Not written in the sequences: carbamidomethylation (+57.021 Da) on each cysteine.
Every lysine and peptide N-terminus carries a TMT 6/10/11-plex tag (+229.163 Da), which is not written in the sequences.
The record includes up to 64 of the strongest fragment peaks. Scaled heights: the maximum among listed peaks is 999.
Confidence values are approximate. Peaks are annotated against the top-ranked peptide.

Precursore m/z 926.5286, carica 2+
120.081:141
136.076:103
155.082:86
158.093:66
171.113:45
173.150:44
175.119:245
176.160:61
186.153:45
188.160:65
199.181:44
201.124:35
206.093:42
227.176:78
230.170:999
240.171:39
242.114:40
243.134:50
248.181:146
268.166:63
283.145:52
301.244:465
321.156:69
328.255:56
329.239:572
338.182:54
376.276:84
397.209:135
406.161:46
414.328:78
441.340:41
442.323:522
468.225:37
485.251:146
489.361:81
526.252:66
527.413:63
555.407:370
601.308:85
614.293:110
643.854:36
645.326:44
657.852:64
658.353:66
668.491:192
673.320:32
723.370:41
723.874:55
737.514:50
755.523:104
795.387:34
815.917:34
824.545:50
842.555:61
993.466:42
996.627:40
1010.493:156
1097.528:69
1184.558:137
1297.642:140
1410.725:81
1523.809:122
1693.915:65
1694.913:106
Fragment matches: [(230.17, "intact tag"), (329.24, "b1"), (442.32, "b2"), (301.24, "a1"), (555.41, "b3"), (175.12, "y1"), (668.49, "b4"), (1010.49, "y8"), (485.25, "y3"), (120.08, "immonium F"), (1297.64, "y11"), (1184.56, "y10"), (397.21, "int(PGLE)"), (1523.81, "y13"), (614.29, "y4"), (755.52, "b5"), (136.08, "immonium Y"), (155.08, "int(PG)"), (1410.73, "y12"), (227.18, "int(LL)"), (414.33, "a2"), (321.16, "y2-NH3"), (1097.53, "y9"), (526.25, "int(PGLEE)"), (158.09, "y1-NH3"), (268.17, "int(PGL)"), (527.41, "a3"), (842.56, "b6"), (338.18, "y2"), (737.51, "b5-H2O"), (824.55, "b6-H2O"), (243.13, "int(LE)"), (406.16, "int(EEF)"), (171.11, "int(GL)"), (199.18, "int(LL-CO)"), (993.47, "y8-NH3"), (996.63, "b8"), (242.11, "int(SPG)"), (468.23, "y3-NH3"), (201.12, "int(LS)"), (673.32, "int(PGLEEF)")]
Peptide: VLLLSSPGLEEFYR
ID confidence: 99%
PTMs: only the fixed ones
Elemental formula: C84[13C]4H139N18[15N]O24
Calculated mass: 1851.0345 Da
Intensity explained: 81%
Bond coverage: 11 of 13
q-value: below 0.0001
Protein: Cell cycle and apoptosis regulator protein 2 (Ccar2, Q8VDP4)
Observed mass: 1851.043 Da
Stretches of unproven order: P7-G8, L9-E10

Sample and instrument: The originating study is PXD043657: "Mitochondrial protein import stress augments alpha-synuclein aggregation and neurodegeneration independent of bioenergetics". Sample origin: Mus musculus. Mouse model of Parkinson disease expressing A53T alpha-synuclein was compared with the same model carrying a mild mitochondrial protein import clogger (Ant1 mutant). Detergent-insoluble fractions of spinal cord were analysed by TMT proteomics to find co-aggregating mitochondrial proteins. Conditions of this sample: material: spinal cord, Triton X-100 insoluble fraction; extract: 0.5% Triton X-100 insoluble fraction. enzyme=trypsin. Mass spectrometer used: Orbitrap Fusion Lumos.